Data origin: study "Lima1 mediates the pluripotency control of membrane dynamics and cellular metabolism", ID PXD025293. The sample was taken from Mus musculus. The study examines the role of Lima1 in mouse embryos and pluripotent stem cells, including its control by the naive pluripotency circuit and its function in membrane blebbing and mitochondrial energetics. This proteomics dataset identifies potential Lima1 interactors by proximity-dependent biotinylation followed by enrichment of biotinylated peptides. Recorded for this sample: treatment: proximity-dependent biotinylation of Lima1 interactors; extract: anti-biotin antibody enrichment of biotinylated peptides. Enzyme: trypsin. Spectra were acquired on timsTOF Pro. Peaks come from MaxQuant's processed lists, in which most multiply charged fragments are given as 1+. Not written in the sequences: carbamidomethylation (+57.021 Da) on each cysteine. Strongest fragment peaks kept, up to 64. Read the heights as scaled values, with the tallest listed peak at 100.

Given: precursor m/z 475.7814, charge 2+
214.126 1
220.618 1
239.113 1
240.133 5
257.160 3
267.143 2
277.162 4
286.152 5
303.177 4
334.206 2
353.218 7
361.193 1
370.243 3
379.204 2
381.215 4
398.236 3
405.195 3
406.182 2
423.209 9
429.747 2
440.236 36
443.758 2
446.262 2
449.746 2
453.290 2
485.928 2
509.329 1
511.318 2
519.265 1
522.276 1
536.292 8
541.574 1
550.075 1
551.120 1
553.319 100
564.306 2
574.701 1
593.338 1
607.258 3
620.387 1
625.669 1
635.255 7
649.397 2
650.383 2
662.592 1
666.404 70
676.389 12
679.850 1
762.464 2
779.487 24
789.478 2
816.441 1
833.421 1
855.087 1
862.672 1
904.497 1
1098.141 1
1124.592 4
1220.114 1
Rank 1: GNLIIHQR
Estimated confidence: almost certain
Competing matches: n/a
Formula: C41H71N15O11
Theoretical neutral mass: 949.5457 Da
Precursor error: +2.6 ppm
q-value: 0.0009
Neutral mass: 949.548 Da
Order not fixed by the main ion series: G1-N2, Q7-R8
What each peak is: 257.160 (a3); 267.143 (b3-H2O); 277.162 (y4²⁺); 286.152 (y2-NH3); 303.177 (y2); 370.243 (a4); 381.215 (b4-NH3); 398.236 (b4); 423.209 (y3-NH3); 440.236 (y3); 511.318 (b5); 536.292 (y4-NH3); 553.319 (y4); 666.404 (y5); 762.464 (y6-NH3); 779.487 (y6)